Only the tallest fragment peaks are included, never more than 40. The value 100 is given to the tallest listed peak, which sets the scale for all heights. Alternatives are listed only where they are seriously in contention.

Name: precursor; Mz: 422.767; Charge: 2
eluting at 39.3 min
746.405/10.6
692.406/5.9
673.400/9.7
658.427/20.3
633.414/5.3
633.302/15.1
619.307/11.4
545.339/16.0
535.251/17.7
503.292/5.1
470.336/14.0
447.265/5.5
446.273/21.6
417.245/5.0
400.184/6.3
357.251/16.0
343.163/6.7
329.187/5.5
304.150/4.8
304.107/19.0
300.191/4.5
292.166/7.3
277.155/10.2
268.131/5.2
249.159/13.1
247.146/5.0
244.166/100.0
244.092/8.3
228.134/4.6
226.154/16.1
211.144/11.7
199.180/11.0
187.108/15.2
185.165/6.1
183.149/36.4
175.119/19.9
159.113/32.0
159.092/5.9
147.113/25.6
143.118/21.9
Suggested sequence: SVLVLSAR - 99%
Mods: none | Backbone bonds with an ion: 4 of 7 | Protein match: Sepiapterin reductase (SPR, Q17QK8) | Taxon: Bos taurus | Measured neutral mass: 843.519 Da | Order not fixed by the main ion series: S1-V2, L5-A7
Assignments: y1 175.119, y4 446.273, y5 545.339, y6 658.427, b2 187.108, b3 300.191, a2 159.113

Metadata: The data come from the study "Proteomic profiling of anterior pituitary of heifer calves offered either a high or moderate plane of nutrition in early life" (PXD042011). The sample is from Bos taurus. Enzymatic digestion was performed using trypsin. MS instrument: Q Exactive HF | fragmentation: HCD.